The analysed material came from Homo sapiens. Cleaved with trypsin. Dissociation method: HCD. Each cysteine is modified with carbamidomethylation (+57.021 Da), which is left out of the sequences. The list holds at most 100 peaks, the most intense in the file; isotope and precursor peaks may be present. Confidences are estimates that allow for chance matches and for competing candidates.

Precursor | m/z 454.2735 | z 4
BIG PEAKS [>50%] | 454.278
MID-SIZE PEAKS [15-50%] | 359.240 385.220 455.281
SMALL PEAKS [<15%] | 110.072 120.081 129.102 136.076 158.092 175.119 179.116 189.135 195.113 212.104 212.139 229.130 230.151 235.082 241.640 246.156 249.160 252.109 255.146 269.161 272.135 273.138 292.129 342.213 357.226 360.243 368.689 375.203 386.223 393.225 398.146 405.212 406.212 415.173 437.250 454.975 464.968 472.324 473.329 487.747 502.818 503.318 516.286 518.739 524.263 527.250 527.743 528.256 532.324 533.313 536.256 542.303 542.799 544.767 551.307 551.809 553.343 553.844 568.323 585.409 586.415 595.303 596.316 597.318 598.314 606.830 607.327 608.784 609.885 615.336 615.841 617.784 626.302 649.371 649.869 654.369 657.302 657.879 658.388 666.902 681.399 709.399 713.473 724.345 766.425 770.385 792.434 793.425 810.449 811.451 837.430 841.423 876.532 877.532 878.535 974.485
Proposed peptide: RDIPNLTKYQIILAR
Chance of being right: 99%
Mods: none | Monoisotopic mass: 1813.0574 Da | Mass error: +4.1 ppm | Cleavages seen: 13 of 14 | Organism: Homo sapiens | Precursor neutral mass: 1813.065 Da
Peak assignments: y3 (359.240) | b3 (385.220) | y4 (472.324) | b5 (596.316) | b2 (272.135) | y7 (876.532) | y1 (175.119) | imm. Y (136.076) | y2 (246.156) | y3+i (360.243) | y5 (585.409) | b7 (810.449) | internal-TK-18 (212.139) | b3+i (386.223) | y7+i (877.532) | b5+i (597.318) | y4+i (473.329) | a3 (357.226) | b7-17 (793.425) | y9(2+) (553.343) | y9(2+)+i (553.844) | y8(2+) (502.818) | y6 (713.473) | y2-17 (229.130) | internal-PN (212.104) | internal-TK (230.151) | a5 (568.323) | b10-17(2+) (606.830) | b6 (709.399) | y11-17(2+) (658.388) | b9(2+) (551.307) | b7-18 (792.434) | y8(2+)+i (503.318) | b10(2+) (615.336) | b7+i (811.451) | b9-17(2+) (542.799) | internal-YQ (292.129) | y1-17 (158.092) | y10(2+) (609.885) | y11(2+) (666.902) | b10(2+)+i (615.841) | b4(2+) (241.640) | b10-17(2+)+i (607.327) | b2+i (273.138) | y5+i (586.415) | b9-18(2+) (542.303) | y3-17 (342.213) | y7+2i (878.535) | internal-YQI (405.212) | b9(2+)+i (551.809)